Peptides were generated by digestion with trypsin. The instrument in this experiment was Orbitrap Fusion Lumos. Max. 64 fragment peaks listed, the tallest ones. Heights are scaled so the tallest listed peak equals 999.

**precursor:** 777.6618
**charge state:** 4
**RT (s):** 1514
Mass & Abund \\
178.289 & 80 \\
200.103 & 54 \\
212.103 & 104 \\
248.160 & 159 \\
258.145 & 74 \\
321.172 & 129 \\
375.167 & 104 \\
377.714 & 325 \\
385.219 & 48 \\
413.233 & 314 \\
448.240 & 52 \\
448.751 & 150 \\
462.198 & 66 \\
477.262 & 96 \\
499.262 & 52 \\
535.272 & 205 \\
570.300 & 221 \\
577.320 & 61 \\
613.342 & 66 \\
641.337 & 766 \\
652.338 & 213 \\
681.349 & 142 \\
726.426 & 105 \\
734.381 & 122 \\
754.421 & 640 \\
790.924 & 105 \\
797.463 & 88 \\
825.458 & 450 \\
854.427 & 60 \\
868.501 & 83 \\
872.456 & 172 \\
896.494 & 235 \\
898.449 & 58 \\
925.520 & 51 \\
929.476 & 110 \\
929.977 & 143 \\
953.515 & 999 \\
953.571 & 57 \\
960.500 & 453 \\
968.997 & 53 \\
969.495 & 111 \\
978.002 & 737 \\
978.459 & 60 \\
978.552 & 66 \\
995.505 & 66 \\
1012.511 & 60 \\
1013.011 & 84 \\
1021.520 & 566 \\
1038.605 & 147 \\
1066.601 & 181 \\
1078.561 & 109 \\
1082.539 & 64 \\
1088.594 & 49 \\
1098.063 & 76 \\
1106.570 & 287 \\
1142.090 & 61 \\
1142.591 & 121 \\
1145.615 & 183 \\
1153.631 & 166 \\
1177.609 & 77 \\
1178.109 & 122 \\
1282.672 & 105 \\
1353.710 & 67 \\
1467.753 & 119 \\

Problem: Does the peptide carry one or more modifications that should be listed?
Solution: No, none.

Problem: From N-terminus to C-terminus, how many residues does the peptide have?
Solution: 30 amino acid residues.

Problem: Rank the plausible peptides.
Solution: RLDNAALAAGISPNYINAHGKPQSISAETK, 99%

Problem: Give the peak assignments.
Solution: [(953.515, "b10"), (641.337, "b6"), (978.002, "y18++"), (754.421, "b7"), (1021.520, "y19++"), (960.500, "y9"), (825.458, "b8"), (377.714, "b7++"), (413.233, "b8++"), (1106.570, "y21++"), (896.494, "b9"), (570.300, "b5"), (652.338, "y18+++"), (535.272, "y5"), (1145.615, "y11"), (1066.601, "b11"), (872.456, "y16++"), (1153.631, "b12"), (248.160, "y2"), (448.751, "b9++"), (1038.605, "a11"), (929.977, "y17++ isotope"), (681.349, "y19+++"), (321.172, "b6++"), (1178.109, "b23-H2O++"), (734.381, "y14++"), (1142.591, "y22++ isotope"), (1467.753, "y14"), (969.495, "y18-NH3++"), (929.476, "y17++"), (726.426, "a7"), (1282.672, "y12"), (790.924, "y15++"), (212.103, "int PN"), (375.167, "int PNY"), (477.262, "b10++"), (797.463, "a8"), (1013.011, "y19-NH3++"), (868.501, "a9"), (1177.609, "y23++"), (1098.063, "y21-NH3++"), (258.145, "int GIS"), (1353.710, "y13"), (613.342, "a6"), (462.198, "int SPNY"), (577.320, "b12++"), (1142.090, "y22++"), (1012.511, "y19-H2O++"), (200.103, "int AAG"), (968.997, "y18-H2O++"), (448.240, "y4"), (499.262, "b4"), (925.520, "a10"), (1088.594, "y10"), (385.219, "b3")]

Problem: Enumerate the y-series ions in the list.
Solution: y2, y4, y5, y9, y10, y11, y12, y13, y14, y15, y16, y17, y18, y19, y21, y22 and y23.